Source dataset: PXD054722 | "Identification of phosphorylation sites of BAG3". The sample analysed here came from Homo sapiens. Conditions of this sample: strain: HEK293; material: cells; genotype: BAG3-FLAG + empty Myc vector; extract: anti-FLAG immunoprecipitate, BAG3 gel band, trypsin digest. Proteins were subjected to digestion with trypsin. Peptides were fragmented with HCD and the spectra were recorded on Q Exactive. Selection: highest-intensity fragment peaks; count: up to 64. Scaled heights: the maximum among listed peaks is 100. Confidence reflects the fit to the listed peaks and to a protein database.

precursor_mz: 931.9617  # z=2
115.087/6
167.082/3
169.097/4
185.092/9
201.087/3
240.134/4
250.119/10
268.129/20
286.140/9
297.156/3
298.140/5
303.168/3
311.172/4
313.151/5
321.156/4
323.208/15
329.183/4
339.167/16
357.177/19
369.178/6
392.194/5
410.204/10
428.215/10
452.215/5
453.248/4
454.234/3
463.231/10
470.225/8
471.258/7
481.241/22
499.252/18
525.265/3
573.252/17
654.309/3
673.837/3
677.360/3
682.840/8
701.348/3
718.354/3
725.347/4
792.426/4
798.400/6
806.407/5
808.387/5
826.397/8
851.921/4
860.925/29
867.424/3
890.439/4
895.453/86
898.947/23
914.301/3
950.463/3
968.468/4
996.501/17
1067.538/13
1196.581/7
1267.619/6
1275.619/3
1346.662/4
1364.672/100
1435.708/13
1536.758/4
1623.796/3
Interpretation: AAPSTAPAEATPPKPGEAEA (confidence 99%)
Mods: none
Elemental formula: C80H127N21O30
Monoisotopic mass: 1861.9058 Da
Matched intensity: 79%
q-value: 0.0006
Protein match: BAG family molecular chaperone regulator 3 (BAG3, O95817)
Location: 396-415
Protein's organism: Homo sapiens
Measured neutral mass: 1861.909 Da
Peak assignments:
mz,ion
115.087,a2
167.082,internal PS-H2O
169.097,internal AP
185.092,internal PS
201.087,y2-H2O
240.134,b3
268.129,internal PST-H2O
286.140,internal PST
298.140,internal PAE
323.208,internal PPK
357.177,internal APST
369.178,internal APAE
410.204,b5-H2O
428.215,b5
454.234,internal PSTAP
470.225,internal PAEAT
471.258,a6
481.241,b6-H2O
499.252,b6
525.265,y11-H2O++
573.252,y6
673.837,y14-H2O++
682.840,y14++
701.348,y7
718.354,y15++
798.400,y8
851.921,y18-H2O++
860.925,y18++
867.424,b10
895.453,y9
950.463,b11-H2O
968.468,b11
996.501,y10
1067.538,y11
1196.581,y12
1267.619,y13
1346.662,y14-H2O
1364.672,y14
1435.708,y15
1536.758,y16
1623.796,y17